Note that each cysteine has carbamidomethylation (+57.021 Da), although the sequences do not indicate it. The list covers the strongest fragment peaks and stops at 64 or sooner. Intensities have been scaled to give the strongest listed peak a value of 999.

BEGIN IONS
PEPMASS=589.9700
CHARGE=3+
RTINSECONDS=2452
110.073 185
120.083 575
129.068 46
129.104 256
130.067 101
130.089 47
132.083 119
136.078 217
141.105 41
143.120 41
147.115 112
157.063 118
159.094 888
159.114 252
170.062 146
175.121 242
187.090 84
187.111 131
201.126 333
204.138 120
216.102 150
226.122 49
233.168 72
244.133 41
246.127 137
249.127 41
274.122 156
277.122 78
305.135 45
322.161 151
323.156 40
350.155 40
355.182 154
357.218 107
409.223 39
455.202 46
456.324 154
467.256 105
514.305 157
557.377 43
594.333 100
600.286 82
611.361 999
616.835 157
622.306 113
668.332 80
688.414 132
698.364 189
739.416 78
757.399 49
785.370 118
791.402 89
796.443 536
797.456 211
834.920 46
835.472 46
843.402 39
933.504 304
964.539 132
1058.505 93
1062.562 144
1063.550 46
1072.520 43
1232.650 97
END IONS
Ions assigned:
| m/z | ion |
|---|---|
| 110.07 | Imm-H |
| 136.08 | Imm-Y |
| 159.09 | Imm-W |
| 159.11 | a2 |
| 175.12 | y1 |
| 187.11 | b2 |
| 226.12 | int QP |
| 246.13 | int SW-CO |
| 274.12 | int SW |
| 322.16 | int WY-CO |
| 350.16 | int WY |
| 355.18 | b3-H2O |
| 467.26 | y8^2 |
| 514.31 | y4 |
| 594.33 | y5-NH3 |
| 611.36 | y5 |
| 616.84 | y11^2 |
| 698.36 | y12^2 |
| 739.42 | y6 |
| 791.40 | y13^2 |
| 796.44 | y7 |
| 834.92 | y14^2 |
| 933.50 | y8 |
| 1062.56 | y9 |
| 1232.65 | y11 |
First choice: VSWYGLEHGQPPIER
Est. probability: 0.99
PTMs: none
Formula: C81H118N22O23
Mass error: +8.0 ppm
Cleavages seen: 11 of 14
Source protein: Ubiquitin carboxyl-terminal hydrolase 11 (USP11, P51784)
Residues: 167-181
Organism: Homo sapiens

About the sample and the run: Source organism: Homo sapiens. Fragmented using HCD.